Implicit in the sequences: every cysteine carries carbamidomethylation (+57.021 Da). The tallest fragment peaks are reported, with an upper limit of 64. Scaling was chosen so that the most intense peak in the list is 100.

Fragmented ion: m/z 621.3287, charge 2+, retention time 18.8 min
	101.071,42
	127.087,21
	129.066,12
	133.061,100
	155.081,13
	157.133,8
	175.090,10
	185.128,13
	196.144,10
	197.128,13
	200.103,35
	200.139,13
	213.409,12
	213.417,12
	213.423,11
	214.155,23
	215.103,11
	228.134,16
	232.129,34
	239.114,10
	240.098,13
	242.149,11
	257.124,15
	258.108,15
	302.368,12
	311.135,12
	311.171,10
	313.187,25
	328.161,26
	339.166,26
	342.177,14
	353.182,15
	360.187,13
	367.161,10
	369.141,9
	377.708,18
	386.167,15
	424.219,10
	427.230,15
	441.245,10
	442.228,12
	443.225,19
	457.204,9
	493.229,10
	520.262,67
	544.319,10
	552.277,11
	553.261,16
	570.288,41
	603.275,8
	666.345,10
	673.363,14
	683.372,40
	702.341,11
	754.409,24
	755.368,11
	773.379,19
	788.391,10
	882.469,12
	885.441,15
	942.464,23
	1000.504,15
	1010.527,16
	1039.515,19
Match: LAQEQIAQQVN
Confidence: 99%
Next best: nothing close
PTMs: none | Molecular formula: C52H88N16O19 | Calculated mass: 1240.6412 Da | Mass error: +1.4 ppm | Intensity explained: 47% | Backbone bonds with an ion: 9 of 10 | From protein: ATP synthase subunit b (atpF, Q5ZR97) | Location: 104-114 | Measured neutral mass: 1240.643 Da | Specificity: one end was not made by the enzyme | Residues the ladder does not order: L1-A2
Ion assignments:
	101.071,42 [Imm-Q]
	127.087,21 [unknown]
	129.066,12 [unknown]
	133.061,100 [y1]
	155.081,13 [unknown]
	157.133,8 [a2]
	175.090,10 [unknown]
	185.128,13 [b2]
	196.144,10 [unknown]
	197.128,13 [unknown]
	200.103,35 [unknown]
	200.139,13 [unknown]
	213.409,12 [unknown]
	213.417,12 [unknown]
	213.423,11 [unknown]
	214.155,23 [unknown]
	215.103,11 [y2-NH3]
	228.134,16 [unknown]
	232.129,34 [y2]
	239.114,10 [unknown]
	240.098,13 [unknown]
	242.149,11 [unknown]
	257.124,15 [unknown]
	258.108,15 [unknown]
	302.368,12 [unknown]
	311.135,12 [unknown]
	311.171,10 [unknown]
	313.187,25 [b3]
	328.161,26 [internal AQQ]
	339.166,26 [unknown]
	342.177,14 [y3-H2O]
	353.182,15 [unknown]
	360.187,13 [y3]
	367.161,10 [unknown]
	369.141,9 [unknown]
	377.708,18 [unknown]
	386.167,15 [internal QEQ]
	424.219,10 [b4-H2O]
	427.230,15 [internal AQQV]
	441.245,10 [internal QIAQ]
	442.228,12 [b4]
	443.225,19 [unknown]
	457.204,9 [internal AQEQ]
	493.229,10 [unknown]
	520.262,67 [unknown]
	544.319,10 [unknown]
	552.277,11 [b5-H2O]
	553.261,16 [b5-NH3]
	570.288,41 [b5]
	603.275,8 [unknown]
	666.345,10 [b6-NH3]
	673.363,14 [unknown]
	683.372,40 [b6]
	702.341,11 [unknown]
	754.409,24 [b7]
	755.368,11 [unknown]
	773.379,19 [unknown]
	788.391,10 [unknown]
	882.469,12 [b8]
	885.441,15 [unknown]
	942.464,23 [unknown]
	1000.504,15 [unknown]
	1010.527,16 [b9]
	1039.515,19 [y9-H2O]

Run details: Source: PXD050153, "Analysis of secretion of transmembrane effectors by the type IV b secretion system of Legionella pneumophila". The origin of the sample is Legionella pneumophila. Proteolysis was carried out with trypsin. Precursors were fragmented using HCD; instrument: Q Exactive.